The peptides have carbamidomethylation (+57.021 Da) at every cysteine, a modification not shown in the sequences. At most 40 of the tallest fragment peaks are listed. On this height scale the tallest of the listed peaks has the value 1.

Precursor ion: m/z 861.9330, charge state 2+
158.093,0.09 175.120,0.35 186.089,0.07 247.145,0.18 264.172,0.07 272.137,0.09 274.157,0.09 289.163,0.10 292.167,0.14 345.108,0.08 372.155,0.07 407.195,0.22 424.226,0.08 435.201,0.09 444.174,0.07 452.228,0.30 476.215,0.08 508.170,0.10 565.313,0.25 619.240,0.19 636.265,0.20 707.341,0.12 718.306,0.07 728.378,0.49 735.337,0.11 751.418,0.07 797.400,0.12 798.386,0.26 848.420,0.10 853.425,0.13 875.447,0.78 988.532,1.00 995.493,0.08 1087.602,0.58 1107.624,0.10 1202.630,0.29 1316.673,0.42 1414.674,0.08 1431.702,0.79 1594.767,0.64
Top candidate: KYDNDVLFYIYNR
Est. probability: 99%
Modified residues: none; Elemental formula: C81H115N19O23; Error: +5.9 ppm; Intensity explained: 90%; Bonds covered: 12 of 12; Measured neutral mass: 1721.851 Da
Peak identities:
- y1, 175.120
- y2, 289.163
- y3, 452.228
- y4, 565.313
- y5, 728.378
- y6, 875.447
- y7, 988.532
- y8, 1087.602
- y9, 1202.630
- y10, 1316.673
- y11, 1431.702
- y12, 1594.767
- b2, 292.167
- b3, 407.195
- b5, 636.265
- b6, 735.337
- b7, 848.420
- b8, 995.493
- y1-NH3, 158.093
- y2-NH3, 272.137
- y3-NH3, 435.201
- y11-NH3, 1414.674
- b2-H2O, 274.157
- b5-NH3, 619.240
- b6-NH3, 718.306
- a2, 264.172
- a6, 707.341
- parent-NH3++, 853.425
- internal-DND, 345.108
- internal-LFY, 424.226
- internal-DNDV, 444.174
- internal-YDND, 508.170

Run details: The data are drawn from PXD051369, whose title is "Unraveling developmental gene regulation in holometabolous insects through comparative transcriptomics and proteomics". The analysed material came from Bombyx mori. Experimental condition: material: whole animal; time: egg, freshly laid (white); stage: egg. Protein digestion was performed with trypsin. The mass spectrometer used was Orbitrap Exploris 480, with HCD as the fragmentation method.